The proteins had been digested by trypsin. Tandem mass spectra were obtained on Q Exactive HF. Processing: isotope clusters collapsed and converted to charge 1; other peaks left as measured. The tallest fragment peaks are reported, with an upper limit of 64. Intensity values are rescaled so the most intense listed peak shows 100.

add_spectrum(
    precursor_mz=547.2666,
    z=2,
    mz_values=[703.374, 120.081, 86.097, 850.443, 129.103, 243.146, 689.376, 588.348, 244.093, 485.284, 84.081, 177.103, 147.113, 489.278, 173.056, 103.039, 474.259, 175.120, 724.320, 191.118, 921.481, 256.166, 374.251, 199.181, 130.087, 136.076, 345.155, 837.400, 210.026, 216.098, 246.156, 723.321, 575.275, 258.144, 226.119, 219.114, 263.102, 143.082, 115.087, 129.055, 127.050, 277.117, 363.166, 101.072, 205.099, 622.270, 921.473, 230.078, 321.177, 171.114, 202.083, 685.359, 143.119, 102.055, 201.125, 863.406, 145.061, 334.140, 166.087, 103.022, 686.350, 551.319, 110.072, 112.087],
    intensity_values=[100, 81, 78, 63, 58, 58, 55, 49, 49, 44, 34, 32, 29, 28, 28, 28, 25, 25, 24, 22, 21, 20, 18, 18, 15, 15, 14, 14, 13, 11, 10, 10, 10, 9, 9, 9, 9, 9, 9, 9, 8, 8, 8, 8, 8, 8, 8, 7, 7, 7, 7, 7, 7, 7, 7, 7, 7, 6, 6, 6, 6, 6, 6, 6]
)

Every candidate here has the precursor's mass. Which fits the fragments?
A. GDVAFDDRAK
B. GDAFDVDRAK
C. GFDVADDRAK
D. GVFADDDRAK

B fits best. Matches among the b and y ions: 5 for A, 9 for B, 4 for C and 3 for D.

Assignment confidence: secure
Ion assignments:
- 84.081: imm(K-NH3)
- 112.087: imm(R-NH3)
- 120.081: imm(F)
- 129.103: y1-H2O
- 130.087: y1-NH3
- 145.061: a2
- 147.113: y1
- 173.056: b2
- 201.125: y2-NH3
- 216.098: a3
- 244.093: b3
- 334.140: int. DAF
- 374.251: y3
- 489.278: y4
- 588.348: y5
- 685.359: y6-H2O
- 686.350: y6-NH3
- 703.374: y6
- 850.443: y7
- 921.481: y8